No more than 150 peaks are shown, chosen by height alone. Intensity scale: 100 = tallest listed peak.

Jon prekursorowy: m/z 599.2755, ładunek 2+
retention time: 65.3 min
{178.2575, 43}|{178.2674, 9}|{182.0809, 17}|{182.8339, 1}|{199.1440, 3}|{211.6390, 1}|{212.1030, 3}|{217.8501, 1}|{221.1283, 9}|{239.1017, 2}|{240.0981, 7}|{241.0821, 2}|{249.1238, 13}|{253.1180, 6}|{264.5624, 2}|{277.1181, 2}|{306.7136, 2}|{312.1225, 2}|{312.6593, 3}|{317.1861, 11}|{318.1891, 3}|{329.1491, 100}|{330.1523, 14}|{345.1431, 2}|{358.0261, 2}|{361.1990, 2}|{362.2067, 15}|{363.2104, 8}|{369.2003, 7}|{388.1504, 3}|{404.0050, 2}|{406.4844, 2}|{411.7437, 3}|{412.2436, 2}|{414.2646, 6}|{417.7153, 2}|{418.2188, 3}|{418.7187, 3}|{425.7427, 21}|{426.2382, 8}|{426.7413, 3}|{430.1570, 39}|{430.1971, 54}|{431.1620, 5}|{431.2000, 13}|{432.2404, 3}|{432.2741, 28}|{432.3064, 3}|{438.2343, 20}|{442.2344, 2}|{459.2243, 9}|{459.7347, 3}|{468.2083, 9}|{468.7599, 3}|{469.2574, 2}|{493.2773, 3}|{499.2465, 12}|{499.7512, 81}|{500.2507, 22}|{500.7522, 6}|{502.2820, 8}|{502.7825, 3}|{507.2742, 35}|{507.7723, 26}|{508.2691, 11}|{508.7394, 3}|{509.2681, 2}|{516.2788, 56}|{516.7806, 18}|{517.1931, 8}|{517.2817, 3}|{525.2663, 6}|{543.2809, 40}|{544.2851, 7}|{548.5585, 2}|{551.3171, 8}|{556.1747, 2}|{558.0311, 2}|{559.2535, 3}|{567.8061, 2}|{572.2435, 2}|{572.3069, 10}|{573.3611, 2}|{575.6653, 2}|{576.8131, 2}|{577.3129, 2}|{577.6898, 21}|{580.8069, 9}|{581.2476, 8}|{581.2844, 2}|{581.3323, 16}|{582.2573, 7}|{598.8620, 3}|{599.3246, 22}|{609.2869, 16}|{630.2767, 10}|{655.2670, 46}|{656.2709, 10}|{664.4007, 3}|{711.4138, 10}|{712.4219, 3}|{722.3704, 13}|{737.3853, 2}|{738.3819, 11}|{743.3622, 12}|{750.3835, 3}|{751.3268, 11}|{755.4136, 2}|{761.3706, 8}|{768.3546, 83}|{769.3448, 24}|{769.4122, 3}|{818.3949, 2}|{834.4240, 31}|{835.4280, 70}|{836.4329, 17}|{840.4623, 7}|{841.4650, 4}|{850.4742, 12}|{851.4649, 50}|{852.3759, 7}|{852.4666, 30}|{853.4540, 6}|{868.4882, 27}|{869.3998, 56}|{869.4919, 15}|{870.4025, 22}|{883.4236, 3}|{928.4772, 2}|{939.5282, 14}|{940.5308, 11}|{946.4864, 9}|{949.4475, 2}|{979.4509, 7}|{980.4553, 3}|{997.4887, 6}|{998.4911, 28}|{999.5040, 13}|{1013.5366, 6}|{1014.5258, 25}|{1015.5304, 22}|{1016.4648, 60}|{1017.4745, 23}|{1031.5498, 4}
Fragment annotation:
182.0809 → y1 +Y
329.1491 → y2 +F
430.1971 → y3 +T
543.2809 → y4 +L
883.4236 → y7 +DPQ
430.1570 → b4
655.2670 → b6 +PQ
768.3546 → b7 +L
869.3998 → b8 +T
1016.4648 → b9 +F
525.2663 → y4-H2O
750.3835 → y6-H2O
979.4509 → y8-H2O
751.3268 → b7-NH3
852.3759 → b8-NH3
362.2067 → int(LTF)
330.1523 → y2 isotope
431.1620 → b4 isotope
431.2000 → y3 isotope
544.2851 → y4 isotope
656.2709 → b6 isotope
870.4025 → b8 isotope
980.4553 → y8-H2O isotope
1017.4745 → b9 isotope
Leading candidate: AENDPQLTFY
How sure: confident, 99%
PTMs: none
Mass error: +1.2 ppm
Explained intensity: 34%
Backbone bonds with an ion: 6 of 9
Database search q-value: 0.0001
Protein's organism: Homo sapiens
Stretches of unproven order: A1-N3, P5-Q6
Probable second peptide in the scan: EEFELLGKAY, charge 2, m/z 599.80; its peaks: y2 253.1180, y4 438.2343, y5 551.3171, y6 664.4007, b6 761.3706, b7 818.3949, b8 946.4864

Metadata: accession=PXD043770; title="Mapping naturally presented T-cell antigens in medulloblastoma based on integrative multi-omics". The origin of the sample is Homo sapiens. Conditions of this sample: material: brain tumor tissue; clinical group: medulloblastoma; extract: HLA class I immunoprecipitation (W6/32). Undigested sample; no protease applied. The fragmentation method was CID, and the measurements were made on Orbitrap Fusion Lumos.